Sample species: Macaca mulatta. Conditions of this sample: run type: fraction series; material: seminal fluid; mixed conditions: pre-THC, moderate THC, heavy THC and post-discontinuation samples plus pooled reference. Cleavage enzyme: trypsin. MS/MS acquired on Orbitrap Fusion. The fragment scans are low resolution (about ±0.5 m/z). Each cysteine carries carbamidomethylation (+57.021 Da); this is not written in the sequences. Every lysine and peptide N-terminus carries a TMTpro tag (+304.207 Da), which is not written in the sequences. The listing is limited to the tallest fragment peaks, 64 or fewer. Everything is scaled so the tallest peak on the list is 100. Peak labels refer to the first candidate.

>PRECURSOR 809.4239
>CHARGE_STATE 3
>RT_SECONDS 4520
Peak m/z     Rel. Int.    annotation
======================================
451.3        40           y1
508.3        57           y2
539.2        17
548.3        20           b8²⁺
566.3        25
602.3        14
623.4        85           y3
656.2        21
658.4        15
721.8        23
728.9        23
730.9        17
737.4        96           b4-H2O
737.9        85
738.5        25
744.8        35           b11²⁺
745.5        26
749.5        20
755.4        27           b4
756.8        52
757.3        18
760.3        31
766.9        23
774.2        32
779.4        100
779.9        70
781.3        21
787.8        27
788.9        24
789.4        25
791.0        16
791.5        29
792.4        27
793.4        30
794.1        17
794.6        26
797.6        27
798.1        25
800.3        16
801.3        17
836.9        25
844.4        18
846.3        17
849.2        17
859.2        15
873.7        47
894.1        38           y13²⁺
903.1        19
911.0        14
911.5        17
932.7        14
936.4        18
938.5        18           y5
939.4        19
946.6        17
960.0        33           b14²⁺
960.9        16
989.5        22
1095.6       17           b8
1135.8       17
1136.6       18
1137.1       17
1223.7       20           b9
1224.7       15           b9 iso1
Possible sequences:
1. SFTDGALVQHQEWDGK	very high
Calculated monoisotopic mass: 2425.2523 Da
Matched intensity: 28%
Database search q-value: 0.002
Taxon: Macaca mulatta
Measured neutral mass: 2425.250 Da
Stretches of unproven order: S1-T3, G5-V8, H10-Q11, E12-W13